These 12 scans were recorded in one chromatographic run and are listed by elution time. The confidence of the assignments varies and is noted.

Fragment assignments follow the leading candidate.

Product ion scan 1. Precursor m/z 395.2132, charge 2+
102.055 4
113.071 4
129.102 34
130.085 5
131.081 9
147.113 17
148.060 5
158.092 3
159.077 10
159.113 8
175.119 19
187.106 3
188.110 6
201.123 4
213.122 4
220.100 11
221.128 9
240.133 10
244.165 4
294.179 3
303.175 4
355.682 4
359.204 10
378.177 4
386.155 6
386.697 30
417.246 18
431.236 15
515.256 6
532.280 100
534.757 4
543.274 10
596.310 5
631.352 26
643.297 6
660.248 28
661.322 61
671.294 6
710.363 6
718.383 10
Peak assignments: 175.12: y1 | 303.18: y2 | 431.24: y3 | 532.28: y4 | 631.35: y5 | 718.38: y6 | 159.08: b2 | 158.09: y1-NH3 | 515.26: y4-NH3 | 240.13: b3-H2O | 131.08: a2 | 386.70: prec-NH3^2+ | 159.11: int. SV-CO | 187.11: int. SV | 201.12: int. VT
First choice: ASVTQQR
Conf.: 0.98
Theoretical neutral mass: 788.4141 Da | Backbone bonds with an ion: 6 of 6 | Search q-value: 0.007 | Neutral mass: 788.412 Da

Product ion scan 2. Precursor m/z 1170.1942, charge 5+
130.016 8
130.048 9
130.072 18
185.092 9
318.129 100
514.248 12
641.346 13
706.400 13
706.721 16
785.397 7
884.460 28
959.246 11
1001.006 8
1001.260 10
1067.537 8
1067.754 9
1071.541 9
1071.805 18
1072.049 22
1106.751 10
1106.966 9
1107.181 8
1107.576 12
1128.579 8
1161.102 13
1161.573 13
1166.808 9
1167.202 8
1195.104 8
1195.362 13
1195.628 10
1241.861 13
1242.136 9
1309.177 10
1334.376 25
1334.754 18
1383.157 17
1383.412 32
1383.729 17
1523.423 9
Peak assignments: -
First choice: none found
Neutral mass: 5845.935 Da

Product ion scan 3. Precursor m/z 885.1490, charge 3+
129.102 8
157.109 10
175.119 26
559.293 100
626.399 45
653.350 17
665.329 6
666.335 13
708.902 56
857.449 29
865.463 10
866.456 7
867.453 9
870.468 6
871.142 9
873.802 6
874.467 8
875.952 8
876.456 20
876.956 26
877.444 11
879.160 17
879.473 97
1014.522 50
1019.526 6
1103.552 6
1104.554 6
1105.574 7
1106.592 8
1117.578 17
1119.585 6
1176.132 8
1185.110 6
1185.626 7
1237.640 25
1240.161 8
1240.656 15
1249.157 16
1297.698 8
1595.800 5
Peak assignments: 175.12: y1 | 1185.11: y21^2+ | 1249.16: y22^2+ | 1240.16: b22^2+ | 157.11: y1-H2O | 1119.59: y20-H2O^2+ | 1176.13: y21-H2O^2+ | 1240.66: y22-NH3^2+ | 879.16: prec-H2O^3+ | 879.47: prec-NH3^3+
First choice: RKILYSRSGRPSVLNNSQTSFSR
Conf.: 0.60
Other contenders: anything else, probability 0.40
Neutral mass: 2652.425 Da

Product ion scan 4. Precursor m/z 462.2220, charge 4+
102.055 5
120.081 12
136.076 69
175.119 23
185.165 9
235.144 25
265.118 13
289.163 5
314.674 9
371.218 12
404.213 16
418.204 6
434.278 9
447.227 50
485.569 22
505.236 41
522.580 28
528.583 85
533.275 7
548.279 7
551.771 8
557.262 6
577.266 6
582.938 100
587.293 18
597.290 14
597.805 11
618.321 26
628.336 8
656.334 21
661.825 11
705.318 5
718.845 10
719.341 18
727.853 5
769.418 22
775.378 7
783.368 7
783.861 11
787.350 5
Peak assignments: 175.12: y1 | 404.21: y9^3+ | 447.23: y10^3+ | 727.85: y11^2+ | 485.57: y11^3+ | 528.58: y12^3+ | 582.94: y13^3+ | 533.28: y7-NH3^2+ | 661.83: y10-NH3^2+ | 718.85: y11-H2O^2+ | 719.34: y11-NH3^2+ | 783.37: y12-H2O^2+ | 783.86: y12-NH3^2+ | 235.14: a2 | 102.06: Imm-E | 120.08: Imm-F | 136.08: Imm-Y
First choice: VYEDEGAWRFRFDR
Conf.: 0.20
Other contenders: VYEEDGAWRFRFDR, probability 0.15; anything else, probability 0.65
Different peptides fit this precursor.
Neutral mass: 1844.859 Da
Likely also present: GDLRDVLLSENR/3 at m/z 462.92, with 289.16: y2 | 418.20: y3 | 505.24: y4 | 618.32: y5 | 656.33: b6 | 769.42: b7

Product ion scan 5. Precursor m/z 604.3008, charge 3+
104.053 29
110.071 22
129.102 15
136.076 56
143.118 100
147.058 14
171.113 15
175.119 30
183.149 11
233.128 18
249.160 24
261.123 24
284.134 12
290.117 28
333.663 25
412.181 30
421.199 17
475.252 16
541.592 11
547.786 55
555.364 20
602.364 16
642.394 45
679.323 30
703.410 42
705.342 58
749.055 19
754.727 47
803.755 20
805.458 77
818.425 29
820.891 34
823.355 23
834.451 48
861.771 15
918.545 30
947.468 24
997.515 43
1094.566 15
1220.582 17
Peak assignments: -
First choice: unknown
Neutral mass: 1809.881 Da
Part of the spectrum fits: TGMLYSPAIVR/2 at m/z 604.33, with 175.12: y1 | 290.12: b3 | 555.36: y5 | 642.39: y6 | 805.46: y7 | 918.55: y8

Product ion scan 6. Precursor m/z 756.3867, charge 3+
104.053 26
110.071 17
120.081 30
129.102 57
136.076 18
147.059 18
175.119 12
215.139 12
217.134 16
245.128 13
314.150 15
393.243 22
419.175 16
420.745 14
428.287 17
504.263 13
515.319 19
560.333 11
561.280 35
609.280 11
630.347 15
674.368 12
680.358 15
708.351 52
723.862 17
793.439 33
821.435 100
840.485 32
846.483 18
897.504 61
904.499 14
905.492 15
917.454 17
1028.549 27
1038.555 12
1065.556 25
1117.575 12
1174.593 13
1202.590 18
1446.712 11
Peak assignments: -
First choice: unassigned
Neutral mass: 2266.138 Da

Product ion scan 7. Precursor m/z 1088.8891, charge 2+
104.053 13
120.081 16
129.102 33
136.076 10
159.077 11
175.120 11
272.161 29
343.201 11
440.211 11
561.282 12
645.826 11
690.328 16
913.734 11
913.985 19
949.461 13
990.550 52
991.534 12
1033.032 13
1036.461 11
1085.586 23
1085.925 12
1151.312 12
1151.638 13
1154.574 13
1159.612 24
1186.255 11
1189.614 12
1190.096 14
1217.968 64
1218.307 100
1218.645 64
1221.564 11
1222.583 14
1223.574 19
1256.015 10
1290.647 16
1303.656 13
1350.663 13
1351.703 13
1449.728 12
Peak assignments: -
First choice: unidentified
Neutral mass: 2175.764 Da
Part of the spectrum fits: SALANAENNAELSVDTLVVKSVMVDEGPTMR/3 at m/z 1087.55, with 159.08: b2 | 175.12: y1 | 272.16: b3 | 343.20: b4 | 561.28: y5 | 690.33: y6 | 1221.56: y11

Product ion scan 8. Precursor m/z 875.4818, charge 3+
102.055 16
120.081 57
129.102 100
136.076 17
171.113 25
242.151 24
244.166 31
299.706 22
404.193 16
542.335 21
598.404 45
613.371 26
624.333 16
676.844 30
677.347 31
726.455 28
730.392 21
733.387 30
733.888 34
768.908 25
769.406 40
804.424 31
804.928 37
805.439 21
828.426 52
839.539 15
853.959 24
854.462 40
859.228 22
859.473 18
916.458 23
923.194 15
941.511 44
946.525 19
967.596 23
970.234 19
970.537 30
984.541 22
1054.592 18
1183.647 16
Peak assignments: 677.35: y12^2+ | 733.89: y13^2+ | 769.41: y14^2+ | 805.44: b7 | 171.11: y1-H2O | 102.06: Imm-E | 120.08: Imm-F
First choice: KLESVFTPGKALSGQPLPDKDLNK[Acetyl]
Conf.: 0.40
Other contenders: KLESVFTPGKALSGQPLPDK[Acetyl]DLNK, probability 0.10; anything else, probability 0.50
The fragments leave the site open.
Neutral mass: 2623.424 Da

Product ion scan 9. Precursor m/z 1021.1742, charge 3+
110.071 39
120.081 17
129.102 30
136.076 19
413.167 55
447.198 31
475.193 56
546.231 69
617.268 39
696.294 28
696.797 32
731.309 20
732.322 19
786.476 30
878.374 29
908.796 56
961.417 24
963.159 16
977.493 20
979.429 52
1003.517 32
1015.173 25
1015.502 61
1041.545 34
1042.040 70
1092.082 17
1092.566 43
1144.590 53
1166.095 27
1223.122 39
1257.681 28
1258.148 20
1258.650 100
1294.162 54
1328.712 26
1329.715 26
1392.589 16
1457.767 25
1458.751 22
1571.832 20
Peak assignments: -
First choice: no confident match
Neutral mass: 3060.501 Da

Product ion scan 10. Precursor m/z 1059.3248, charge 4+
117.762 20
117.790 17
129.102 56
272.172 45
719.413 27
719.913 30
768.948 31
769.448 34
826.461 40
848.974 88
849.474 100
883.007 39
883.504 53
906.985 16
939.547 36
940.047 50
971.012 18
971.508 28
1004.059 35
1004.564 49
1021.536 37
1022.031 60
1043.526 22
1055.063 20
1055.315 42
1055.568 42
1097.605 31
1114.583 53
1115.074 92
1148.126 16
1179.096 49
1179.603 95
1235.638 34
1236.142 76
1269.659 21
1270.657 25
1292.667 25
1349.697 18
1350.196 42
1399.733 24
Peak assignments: -
First choice: unidentified
Neutral mass: 4233.270 Da

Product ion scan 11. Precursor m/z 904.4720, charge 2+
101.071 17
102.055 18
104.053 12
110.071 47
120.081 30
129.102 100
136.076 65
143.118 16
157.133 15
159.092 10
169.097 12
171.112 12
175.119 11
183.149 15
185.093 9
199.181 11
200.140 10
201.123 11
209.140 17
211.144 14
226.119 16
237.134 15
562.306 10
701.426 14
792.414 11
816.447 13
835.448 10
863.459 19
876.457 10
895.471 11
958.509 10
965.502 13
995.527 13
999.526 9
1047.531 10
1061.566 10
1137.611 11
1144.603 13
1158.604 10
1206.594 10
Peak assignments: -
First choice: no confident match
Neutral mass: 1806.929 Da

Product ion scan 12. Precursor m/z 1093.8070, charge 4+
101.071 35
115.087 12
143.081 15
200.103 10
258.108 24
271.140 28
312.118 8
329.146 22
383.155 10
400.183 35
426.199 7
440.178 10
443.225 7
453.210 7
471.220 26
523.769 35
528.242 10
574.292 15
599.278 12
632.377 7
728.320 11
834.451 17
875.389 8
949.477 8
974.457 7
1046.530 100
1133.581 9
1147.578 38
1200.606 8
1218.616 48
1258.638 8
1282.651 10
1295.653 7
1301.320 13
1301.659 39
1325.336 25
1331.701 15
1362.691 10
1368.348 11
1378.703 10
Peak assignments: -
First choice: unknown
Neutral mass: 4371.199 Da

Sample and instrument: Biological source: Akkermansia muciniphila ATCC BAA-835. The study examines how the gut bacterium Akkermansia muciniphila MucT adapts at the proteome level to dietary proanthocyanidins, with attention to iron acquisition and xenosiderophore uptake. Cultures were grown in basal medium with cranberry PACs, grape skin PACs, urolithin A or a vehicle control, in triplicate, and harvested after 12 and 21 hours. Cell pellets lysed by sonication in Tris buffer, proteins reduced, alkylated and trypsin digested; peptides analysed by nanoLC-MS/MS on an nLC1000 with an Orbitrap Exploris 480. The digesting enzyme was trypsin. How were the spectra acquired? On Orbitrap Exploris 480, using HCD.